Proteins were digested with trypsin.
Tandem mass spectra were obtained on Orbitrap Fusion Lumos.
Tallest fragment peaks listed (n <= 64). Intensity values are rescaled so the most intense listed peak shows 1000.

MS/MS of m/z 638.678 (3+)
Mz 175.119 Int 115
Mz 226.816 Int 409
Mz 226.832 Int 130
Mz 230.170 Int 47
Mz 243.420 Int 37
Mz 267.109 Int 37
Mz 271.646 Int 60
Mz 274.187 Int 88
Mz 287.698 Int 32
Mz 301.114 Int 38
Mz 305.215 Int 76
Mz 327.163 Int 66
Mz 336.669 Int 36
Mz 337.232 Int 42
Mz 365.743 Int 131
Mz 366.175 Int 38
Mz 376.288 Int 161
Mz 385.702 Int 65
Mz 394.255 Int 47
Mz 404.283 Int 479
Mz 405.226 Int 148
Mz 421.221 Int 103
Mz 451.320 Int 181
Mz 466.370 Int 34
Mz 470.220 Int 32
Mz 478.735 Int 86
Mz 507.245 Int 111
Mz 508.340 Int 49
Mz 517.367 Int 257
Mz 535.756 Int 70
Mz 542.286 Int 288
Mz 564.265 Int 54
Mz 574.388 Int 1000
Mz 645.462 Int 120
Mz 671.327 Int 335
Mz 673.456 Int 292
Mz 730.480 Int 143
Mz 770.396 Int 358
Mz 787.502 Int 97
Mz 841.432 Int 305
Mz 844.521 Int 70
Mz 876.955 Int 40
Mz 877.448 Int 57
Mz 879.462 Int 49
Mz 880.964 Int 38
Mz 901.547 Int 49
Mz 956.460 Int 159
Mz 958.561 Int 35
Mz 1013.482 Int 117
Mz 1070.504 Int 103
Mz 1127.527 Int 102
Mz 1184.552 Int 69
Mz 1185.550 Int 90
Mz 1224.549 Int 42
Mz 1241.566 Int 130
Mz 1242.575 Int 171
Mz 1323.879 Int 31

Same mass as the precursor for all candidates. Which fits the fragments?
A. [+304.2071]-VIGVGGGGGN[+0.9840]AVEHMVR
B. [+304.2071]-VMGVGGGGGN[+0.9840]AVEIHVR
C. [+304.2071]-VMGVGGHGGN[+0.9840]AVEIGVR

A: [+304.2071]-VIGVGGGGGN[+0.9840]AVEHMVR. Matches among the b and y ions: 29 for A, 3 for B and 3 for C.

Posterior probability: 0.99
Assignments:
- y1, 175.119
- int(EH), 267.109
- y4^2, 271.646
- y2, 274.187
- int(GGN[+0.9840]A), 301.114
- intact tag, 305.215
- y5-18^2, 327.163
- int(VEH), 366.175
- a1, 376.288
- y6^2, 385.702
- b1, 404.283
- y3, 405.226
- y7^2, 421.221
- y8-17^2, 470.220
- y8^2, 478.735
- y9^2, 507.245
- b2, 517.367
- y10^2, 535.756
- y4, 542.286
- y11^2, 564.265
- b3, 574.388
- a4, 645.462
- y5, 671.327
- b4, 673.456
- b5, 730.480
- y6, 770.396
- b6, 787.502
- y7, 841.432
- b7, 844.521
- b8, 901.547
- y8, 956.460
- b9, 958.561
- y9, 1013.482
- y10, 1070.504
- y11, 1127.527
- y12, 1184.552
- y12+i, 1185.550
- y13-17, 1224.549
- y13, 1241.566
- y13+i, 1242.575